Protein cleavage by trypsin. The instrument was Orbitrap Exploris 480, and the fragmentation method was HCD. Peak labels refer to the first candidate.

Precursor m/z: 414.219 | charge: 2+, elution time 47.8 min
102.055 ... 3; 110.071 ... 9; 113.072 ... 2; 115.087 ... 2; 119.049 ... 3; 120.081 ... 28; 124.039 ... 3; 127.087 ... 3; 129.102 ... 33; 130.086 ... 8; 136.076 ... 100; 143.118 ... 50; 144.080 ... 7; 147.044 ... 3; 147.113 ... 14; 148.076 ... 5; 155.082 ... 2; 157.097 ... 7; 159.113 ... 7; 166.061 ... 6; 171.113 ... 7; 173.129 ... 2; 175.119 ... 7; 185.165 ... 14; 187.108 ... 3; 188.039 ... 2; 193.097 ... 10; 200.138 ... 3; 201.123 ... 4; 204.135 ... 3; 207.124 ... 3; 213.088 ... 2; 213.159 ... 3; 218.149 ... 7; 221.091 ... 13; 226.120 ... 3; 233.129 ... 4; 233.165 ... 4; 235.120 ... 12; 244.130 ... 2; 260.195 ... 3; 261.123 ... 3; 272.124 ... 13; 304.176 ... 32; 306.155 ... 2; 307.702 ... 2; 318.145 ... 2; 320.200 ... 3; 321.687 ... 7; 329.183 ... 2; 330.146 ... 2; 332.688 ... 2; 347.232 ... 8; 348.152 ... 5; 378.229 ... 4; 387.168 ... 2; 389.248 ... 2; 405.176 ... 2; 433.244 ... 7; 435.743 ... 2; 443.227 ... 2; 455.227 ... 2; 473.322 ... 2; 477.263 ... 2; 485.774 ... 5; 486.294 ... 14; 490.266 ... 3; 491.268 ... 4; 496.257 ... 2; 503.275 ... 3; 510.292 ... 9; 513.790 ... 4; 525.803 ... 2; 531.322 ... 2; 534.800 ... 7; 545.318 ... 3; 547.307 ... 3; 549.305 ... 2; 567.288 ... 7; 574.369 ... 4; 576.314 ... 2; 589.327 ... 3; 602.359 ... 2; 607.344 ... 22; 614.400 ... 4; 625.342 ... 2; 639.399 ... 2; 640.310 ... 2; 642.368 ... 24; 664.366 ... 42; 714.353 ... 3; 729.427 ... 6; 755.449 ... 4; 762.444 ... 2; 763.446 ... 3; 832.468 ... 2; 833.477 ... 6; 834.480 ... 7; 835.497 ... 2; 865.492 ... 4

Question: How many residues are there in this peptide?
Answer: Peptide length = 7 residues.

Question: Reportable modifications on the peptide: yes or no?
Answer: No, none.

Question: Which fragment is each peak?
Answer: 147.113 -> y1 | 260.195 -> y2 | 347.232 -> y3 | 510.292 -> y4 | 607.344 -> y5 | 304.176 -> y5²⁺ | 664.366 -> y6 | 332.688 -> y6²⁺ | 221.091 -> b2 | 318.145 -> b3 | 129.102 -> y1-H2O | 130.086 -> y1-NH3 | 193.097 -> a2 | 330.146 -> internal PYS-H2O | 348.152 -> internal PYS | 405.176 -> internal GPYS | 136.076 -> Y immonium

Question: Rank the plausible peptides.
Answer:
  YGPYSLK, firm, 99%

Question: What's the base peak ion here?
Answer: It is Y immonium at m/z 136.076: the immonium ion of tyrosine.

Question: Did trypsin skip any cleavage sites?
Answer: None present.

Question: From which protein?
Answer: DUF1735 domain-containing protein (EAJ06_12520, A0A4Q5HCQ2, Bacteroides intestinalis), residues 403 to 409; the same sequence is also encoded elsewhere (other genes: 5).